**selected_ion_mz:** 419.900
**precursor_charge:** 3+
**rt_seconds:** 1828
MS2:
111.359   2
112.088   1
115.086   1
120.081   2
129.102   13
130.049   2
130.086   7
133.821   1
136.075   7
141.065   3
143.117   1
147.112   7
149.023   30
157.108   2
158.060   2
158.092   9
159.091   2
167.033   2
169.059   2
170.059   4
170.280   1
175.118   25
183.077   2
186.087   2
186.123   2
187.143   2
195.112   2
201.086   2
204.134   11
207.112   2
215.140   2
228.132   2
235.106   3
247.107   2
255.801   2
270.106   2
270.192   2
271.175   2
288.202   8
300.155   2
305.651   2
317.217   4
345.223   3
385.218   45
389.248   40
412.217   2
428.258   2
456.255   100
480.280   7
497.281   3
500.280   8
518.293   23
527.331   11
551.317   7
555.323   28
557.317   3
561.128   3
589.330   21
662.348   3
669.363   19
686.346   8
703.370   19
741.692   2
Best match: RIDAVNAETIR
Posterior probability: 0.99
Modified residues: none; Formula: C52H92N18O18; Intensity explained: 72%; Source protein: Mitochondrial-processing peptidase subunit beta (PMPCB, O75439); Location: 441-451; Species: Homo sapiens; Neutral mass: 1256.678 Da
Annotation:
ion	m/z
imm R-NH3	112.088
y1-H2O	157.108
y1-NH3	158.092
y1	175.118
AE-H2O internal	183.077
NA internal	186.087
y3-H2O++	186.123
TI-CO internal	187.143
AE internal	201.086
TI internal	215.140
b2	270.192
y2-NH3	271.175
y2	288.202
IDA internal	300.155
b3	385.218
y3	389.248
a4	428.258
b4	456.255
y4-H2O	500.280
y4	518.293
a5	527.331
b5	555.323
y5	589.330
b6	669.363
y6-NH3	686.346
y6	703.370

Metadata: The sample was obtained from Homo sapiens. Precursor fragmentation: HCD.